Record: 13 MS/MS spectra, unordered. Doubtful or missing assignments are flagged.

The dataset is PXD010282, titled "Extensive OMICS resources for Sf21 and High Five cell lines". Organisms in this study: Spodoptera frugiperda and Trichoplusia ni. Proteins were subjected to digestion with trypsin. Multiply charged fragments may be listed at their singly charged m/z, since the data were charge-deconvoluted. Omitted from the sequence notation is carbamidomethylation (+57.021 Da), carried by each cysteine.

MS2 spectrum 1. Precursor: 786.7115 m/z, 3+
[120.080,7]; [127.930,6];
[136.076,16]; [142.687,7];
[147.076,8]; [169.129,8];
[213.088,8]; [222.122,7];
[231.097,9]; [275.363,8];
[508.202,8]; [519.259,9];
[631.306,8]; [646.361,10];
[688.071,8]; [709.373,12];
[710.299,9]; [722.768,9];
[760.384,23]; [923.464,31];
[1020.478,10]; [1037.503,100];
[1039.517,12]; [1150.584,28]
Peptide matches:
1. SSTETPLSYNQLNYNETLQR 0.90
Fragment annotation:
mz,ion
136.076,Imm-Y
147.076,a2
213.088,int TE-H2O
231.097,int TE
508.202,int YNET
519.259,y8(2+)
631.306,y10-NH3(2+)
646.361,y5
760.384,y6
923.464,y7
1020.478,y8-NH3
1037.503,y8
1150.584,y9

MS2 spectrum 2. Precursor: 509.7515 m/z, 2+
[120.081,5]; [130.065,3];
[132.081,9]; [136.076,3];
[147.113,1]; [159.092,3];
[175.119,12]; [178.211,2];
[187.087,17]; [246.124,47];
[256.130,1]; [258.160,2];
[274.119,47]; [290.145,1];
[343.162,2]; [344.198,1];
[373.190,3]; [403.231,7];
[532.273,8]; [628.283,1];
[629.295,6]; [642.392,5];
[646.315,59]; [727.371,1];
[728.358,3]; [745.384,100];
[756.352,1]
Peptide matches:
1. SWVNELDR 0.99
Fragment annotation:
mz,ion
159.092,Imm-W
175.119,y1
246.124,a2
274.119,b2
290.145,y2
343.162,int VNE
373.190,b3
403.231,y3
532.273,y4
629.295,y5-NH3
646.315,y5
727.371,y6-H2O
728.358,y6-NH3
745.384,y6

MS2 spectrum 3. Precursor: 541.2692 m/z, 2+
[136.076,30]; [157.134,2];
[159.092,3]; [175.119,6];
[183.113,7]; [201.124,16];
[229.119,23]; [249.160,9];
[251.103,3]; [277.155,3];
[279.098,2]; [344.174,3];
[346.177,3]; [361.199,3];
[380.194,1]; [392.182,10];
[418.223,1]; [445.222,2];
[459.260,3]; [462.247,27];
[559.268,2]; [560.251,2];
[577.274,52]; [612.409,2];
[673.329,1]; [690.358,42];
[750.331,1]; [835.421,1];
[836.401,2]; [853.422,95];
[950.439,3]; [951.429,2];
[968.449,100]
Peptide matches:
1. IDYLDTWR 0.99
Fragment annotation:
mz,ion
136.076,Imm-Y
159.092,Imm-W
175.119,y1
201.124,a2
229.119,b2
249.160,int YL-CO
251.103,int DY-CO
277.155,int YL
279.098,int DY
344.174,y2-NH3
361.199,y2
392.182,b3
445.222,y3-NH3
462.247,y3
559.268,y4-H2O
560.251,y4-NH3
577.274,y4
673.329,y5-NH3
690.358,y5
836.401,y6-NH3
853.422,y6
950.439,y7-H2O
951.429,y7-NH3
968.449,y7

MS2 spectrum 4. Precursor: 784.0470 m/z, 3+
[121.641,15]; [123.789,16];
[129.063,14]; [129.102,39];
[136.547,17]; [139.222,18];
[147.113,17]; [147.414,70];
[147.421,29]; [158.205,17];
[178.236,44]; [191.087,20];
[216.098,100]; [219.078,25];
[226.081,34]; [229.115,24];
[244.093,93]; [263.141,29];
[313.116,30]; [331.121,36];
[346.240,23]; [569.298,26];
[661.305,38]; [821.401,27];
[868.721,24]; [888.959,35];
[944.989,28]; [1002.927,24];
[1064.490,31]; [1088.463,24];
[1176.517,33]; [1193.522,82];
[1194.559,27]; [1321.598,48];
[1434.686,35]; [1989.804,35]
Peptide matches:
1. NESMIVEIIKENETEDSLEK 0.90
Fragment annotation:
mz,ion
129.102,y1-H2O
147.113,y1
191.087,int SM-CO
216.098,a2
219.078,int SM
226.081,b2-H2O
244.093,b2
313.116,b3-H2O
331.121,b3
661.305,y11(2+)
821.401,y7
944.989,y16(2+)
1064.490,y9
1193.522,y10
1321.598,y11
1434.686,y12

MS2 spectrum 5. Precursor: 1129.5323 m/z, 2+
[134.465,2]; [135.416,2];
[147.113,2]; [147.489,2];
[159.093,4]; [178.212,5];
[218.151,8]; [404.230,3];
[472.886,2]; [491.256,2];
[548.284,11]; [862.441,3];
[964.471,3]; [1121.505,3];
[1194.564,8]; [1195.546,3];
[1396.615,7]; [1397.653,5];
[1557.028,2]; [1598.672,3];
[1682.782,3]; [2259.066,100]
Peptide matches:
1. YRESVETVTESDNSIGSWAK 0.90
Fragment annotation:
mz,ion
147.113,y1
159.093,Imm-W
218.151,y2
404.230,y3
491.256,y4
548.284,y5
862.441,y8
964.471,b8
1194.564,b10
1396.615,b12

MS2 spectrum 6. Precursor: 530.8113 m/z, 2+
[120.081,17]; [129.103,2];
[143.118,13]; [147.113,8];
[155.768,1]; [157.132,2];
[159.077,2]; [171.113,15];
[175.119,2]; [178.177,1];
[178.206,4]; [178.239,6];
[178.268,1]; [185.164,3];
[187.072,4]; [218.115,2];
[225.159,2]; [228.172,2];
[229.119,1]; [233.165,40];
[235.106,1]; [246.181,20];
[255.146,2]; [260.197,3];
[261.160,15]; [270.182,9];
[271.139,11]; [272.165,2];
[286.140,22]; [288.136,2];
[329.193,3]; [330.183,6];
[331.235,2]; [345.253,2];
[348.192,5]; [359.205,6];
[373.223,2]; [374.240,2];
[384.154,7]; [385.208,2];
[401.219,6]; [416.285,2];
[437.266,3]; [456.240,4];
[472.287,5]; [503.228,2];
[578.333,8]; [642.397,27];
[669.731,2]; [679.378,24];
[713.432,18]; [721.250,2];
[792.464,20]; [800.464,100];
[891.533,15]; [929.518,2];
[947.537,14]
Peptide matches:
1. LFSALGLSPR 0.99
Fragment annotation:
mz,ion
120.081,Imm-F
143.118,int LG-CO
159.077,int SA
171.113,int LG
175.119,y1
233.165,a2
235.106,int FS
255.146,y2-NH3
261.160,b2
330.183,b3-H2O
348.192,b3
359.205,y3
401.219,b4-H2O
472.287,y4
642.397,y6
713.432,y7
800.464,y8
929.518,y9-H2O
947.537,y9

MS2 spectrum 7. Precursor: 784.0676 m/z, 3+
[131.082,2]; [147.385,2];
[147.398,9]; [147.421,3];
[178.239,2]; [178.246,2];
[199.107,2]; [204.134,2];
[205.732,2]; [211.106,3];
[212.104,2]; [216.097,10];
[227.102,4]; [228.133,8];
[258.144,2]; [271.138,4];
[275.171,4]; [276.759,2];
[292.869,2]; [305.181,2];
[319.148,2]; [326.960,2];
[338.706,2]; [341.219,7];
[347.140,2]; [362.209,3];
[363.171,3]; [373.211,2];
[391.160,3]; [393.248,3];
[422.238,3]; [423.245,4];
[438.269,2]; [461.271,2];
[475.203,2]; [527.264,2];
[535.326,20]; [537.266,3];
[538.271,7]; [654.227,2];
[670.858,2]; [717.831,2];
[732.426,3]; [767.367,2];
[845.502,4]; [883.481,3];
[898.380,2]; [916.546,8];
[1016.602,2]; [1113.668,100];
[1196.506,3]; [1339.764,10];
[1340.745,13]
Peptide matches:
1. SAGMQPTHSIADTHALVTAVGTGK 0.90
Fragment annotation:
mz,ion
131.082,a2
204.134,y2
216.097,b3
258.144,y6-NH3(2+)
305.181,y3
347.140,b4
362.209,y4
461.271,y5
475.203,b5
670.858,y14(2+)
717.831,b14(2+)
732.426,y8
845.502,y9
916.546,y10

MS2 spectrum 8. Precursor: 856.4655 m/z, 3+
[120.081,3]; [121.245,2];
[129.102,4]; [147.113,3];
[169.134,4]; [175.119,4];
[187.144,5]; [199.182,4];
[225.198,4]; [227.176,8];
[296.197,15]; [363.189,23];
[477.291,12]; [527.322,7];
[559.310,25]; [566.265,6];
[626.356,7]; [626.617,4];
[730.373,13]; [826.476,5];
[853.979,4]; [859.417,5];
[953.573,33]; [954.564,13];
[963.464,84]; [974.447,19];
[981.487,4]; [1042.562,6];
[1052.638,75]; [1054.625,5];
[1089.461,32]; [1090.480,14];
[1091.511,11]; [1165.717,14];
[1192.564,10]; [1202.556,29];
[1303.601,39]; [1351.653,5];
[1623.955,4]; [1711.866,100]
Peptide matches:
1. LLSLKPTEAVLVTLDDEGNPVSEK 0.99
Fragment annotation:
mz,ion
129.102,y1-H2O
147.113,y1
199.182,a2
227.176,b2
296.197,b3-H2O
363.189,y3
477.291,b9(2+)
559.310,y5
730.373,y7
859.417,y8
953.573,b9
974.447,y9
1052.638,b10
1089.461,y10
1165.717,b11
1202.556,y11
1303.601,y12

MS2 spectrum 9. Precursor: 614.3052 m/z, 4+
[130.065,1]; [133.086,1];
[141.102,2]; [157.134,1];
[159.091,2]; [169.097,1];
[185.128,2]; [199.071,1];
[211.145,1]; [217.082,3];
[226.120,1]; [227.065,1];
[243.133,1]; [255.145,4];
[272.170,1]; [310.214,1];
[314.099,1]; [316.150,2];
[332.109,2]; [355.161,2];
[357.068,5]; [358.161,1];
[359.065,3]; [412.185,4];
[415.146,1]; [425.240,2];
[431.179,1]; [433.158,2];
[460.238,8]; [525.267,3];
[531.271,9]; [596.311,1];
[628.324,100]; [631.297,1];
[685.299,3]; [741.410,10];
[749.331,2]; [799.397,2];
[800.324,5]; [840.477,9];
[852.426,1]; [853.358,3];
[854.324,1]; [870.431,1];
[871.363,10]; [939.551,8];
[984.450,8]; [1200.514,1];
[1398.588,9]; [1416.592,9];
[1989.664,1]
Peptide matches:
1. GPEQLCDALTDSEVVVIPAGMPR 0.99
Fragment annotation:
mz,ion
141.102,int PA-CO
157.134,int AL-CO
169.097,int PA
185.128,int AL
199.071,int TD-H2O
211.145,int IP
217.082,int TD
226.120,int PAG
255.145,y2-NH3
272.170,y2
310.214,int VIP
314.099,int DSE-H2O
316.150,int SEV
332.109,int DSE
355.161,int PEQ
412.185,b4
431.179,int DSEV
433.158,int TDSE
460.238,y4
525.267,b5
531.271,y5
628.324,y6
685.299,b6
741.410,y7
800.324,b7
840.477,y8
853.358,b8-H2O
854.324,b8-NH3
871.363,b8
939.551,y9
984.450,b9
1200.514,b11
1398.588,b13-H2O
1416.592,b13

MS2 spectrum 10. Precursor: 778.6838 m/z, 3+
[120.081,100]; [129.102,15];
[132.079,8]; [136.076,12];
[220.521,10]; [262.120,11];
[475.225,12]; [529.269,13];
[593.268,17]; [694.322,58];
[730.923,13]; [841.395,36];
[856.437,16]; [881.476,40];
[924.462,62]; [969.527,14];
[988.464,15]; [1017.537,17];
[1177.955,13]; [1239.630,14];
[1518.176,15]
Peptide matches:
1. GDNADLFNVGDEVFFTGDVM[Oxidation]R 0.60
Fragment annotation:
mz,ion
120.081,Imm-F
262.120,int FN
529.269,y5-CH4SO
593.268,y5
694.322,y6
841.395,y7
924.462,y8-CH4SO
988.464,y8

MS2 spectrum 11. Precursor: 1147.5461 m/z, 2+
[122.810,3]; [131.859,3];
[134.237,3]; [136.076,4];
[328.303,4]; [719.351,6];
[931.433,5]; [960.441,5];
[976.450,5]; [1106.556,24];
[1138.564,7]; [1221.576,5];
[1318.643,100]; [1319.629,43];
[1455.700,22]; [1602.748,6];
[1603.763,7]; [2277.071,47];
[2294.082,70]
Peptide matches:
1. QLYESAFHPDSGELQNVFGR 0.90
Fragment annotation:
mz,ion
136.076,Imm-Y
719.351,y13-H2O(2+)
976.450,b8
1106.556,y10
1221.576,y11
1318.643,y12
1455.700,y13
1602.748,y14
1603.763,y14 13C
2294.082,precursor

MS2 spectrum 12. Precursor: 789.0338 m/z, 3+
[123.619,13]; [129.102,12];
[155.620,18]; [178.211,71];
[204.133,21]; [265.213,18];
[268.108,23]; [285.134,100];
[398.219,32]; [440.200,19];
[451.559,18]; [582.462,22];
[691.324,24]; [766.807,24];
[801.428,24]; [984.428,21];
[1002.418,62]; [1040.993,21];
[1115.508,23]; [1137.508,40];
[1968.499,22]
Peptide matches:
1. FHLTDGDSEIIDSLMKDEDGK 0.90
Fragment annotation:
mz,ion
129.102,y1-H2O
204.133,y2
285.134,b2
398.219,b3
691.324,y6
984.428,y18(2+)
1002.418,b9
1040.993,y19(2+)
1115.508,b10
1137.508,y10

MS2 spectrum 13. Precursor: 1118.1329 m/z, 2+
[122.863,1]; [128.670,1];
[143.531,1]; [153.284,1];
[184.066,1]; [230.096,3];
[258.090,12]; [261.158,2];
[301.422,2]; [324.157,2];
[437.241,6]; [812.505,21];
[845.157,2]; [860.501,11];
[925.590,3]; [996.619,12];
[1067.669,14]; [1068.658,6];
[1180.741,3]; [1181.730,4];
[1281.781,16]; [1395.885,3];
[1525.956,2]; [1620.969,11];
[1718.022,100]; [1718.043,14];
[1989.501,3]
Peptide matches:
1. LFPCPPELTLAALPALVSAVR 0.90
Fragment annotation:
mz,ion
230.096,int PC-CO
258.090,int PC
261.158,b2
324.157,int PPE
437.241,int PPEL
812.505,y8
925.590,y9
996.619,y10
1067.669,y11
1180.741,y12
1281.781,y13
1620.969,y16
1718.022,y17